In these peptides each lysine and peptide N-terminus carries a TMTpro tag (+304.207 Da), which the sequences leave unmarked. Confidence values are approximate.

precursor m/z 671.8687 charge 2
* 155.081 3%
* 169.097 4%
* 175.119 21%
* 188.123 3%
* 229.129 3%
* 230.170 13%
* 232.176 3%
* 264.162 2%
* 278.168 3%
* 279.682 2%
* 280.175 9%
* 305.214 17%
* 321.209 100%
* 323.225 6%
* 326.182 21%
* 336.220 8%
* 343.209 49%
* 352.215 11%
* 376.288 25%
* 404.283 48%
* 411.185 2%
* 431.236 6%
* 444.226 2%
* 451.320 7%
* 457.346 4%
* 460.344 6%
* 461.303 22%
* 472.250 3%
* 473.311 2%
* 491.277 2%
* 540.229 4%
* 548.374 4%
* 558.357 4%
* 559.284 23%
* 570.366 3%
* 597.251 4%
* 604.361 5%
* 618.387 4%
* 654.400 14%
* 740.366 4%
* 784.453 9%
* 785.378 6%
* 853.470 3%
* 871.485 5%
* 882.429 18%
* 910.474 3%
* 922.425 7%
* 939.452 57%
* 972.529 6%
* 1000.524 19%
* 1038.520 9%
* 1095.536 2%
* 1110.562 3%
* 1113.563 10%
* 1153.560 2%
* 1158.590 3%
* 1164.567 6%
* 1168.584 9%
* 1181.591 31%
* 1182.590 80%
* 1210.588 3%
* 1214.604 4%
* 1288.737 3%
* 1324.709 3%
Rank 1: VGPPESEPAR
ID confidence: secure, 99%
Mods: only the fixed ones; Mass error: +1.1 ppm; Intensity explained: 49%; Bond coverage: 7 of 9; Species: Mus musculus; Observed mass: 1341.723 Da
Ion assignments:
* 155.081 3% "int GP"
* 169.097 4% "int PA"
* 175.119 21% "y(1)"
* 188.123 3% "unknown"
* 229.129 3% "y(2)-NH3"
* 230.170 13% "unknown"
* 232.176 3% "unknown"
* 264.162 2% "unknown"
* 278.168 3% "unknown"
* 279.682 2% "unknown"
* 280.175 9% "unknown"
* 305.214 17% "tag ion"
* 321.209 100% "unknown"
* 323.225 6% "unknown"
* 326.182 21% "y(3)-NH3"
* 336.220 8% "unknown"
* 343.209 49% "y(3)"
* 352.215 11% "unknown"
* 376.288 25% "a(1)"
* 404.283 48% "b(1)"
* 411.185 2% "int PPES"
* 431.236 6% "unknown"
* 444.226 2% "unknown"
* 451.320 7% "unknown"
* 457.346 4% "unknown"
* 460.344 6% "unknown"
* 461.303 22% "b(2)"
* 472.250 3% "y(4)"
* 473.311 2% "unknown"
* 491.277 2% "unknown"
* 540.229 4% "int PPESE"
* 548.374 4% "unknown"
* 558.357 4% "b(3)"
* 559.284 23% "y(5)"
* 570.366 3% "unknown"
* 597.251 4% "unknown"
* 604.361 5% "unknown"
* 618.387 4% "unknown"
* 654.400 14% "unknown"
* 740.366 4% "unknown"
* 784.453 9% "b(5)"
* 785.378 6% "y(7)"
* 853.470 3% "b(6)-H2O"
* 871.485 5% "b(6)"
* 882.429 18% "y(8)"
* 910.474 3% "unknown"
* 922.425 7% "y(9)-NH3"
* 939.452 57% "y(9)"
* 972.529 6% "a(7)"
* 1000.524 19% "b(7)"
* 1038.520 9% "unknown"
* 1095.536 2% "unknown"
* 1110.562 3% "unknown"
* 1113.563 10% "unknown"
* 1153.560 2% "unknown"
* 1158.590 3% "unknown"
* 1164.567 6% "unknown"
* 1168.584 9% "unknown"
* 1181.591 31% "unknown"
* 1182.590 80% "unknown"
* 1210.588 3% "unknown"
* 1214.604 4% "unknown"
* 1288.737 3% "unknown"
* 1324.709 3% "unknown"

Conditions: Sample source (organism): Mus musculus. Recorded for this sample: strain: C57BL/6J; genotype: wild type; mixed in run: ages 6, 15, 24 and 30 months. Cleaved with trypsin. Acquisition instrument: Orbitrap Fusion Lumos.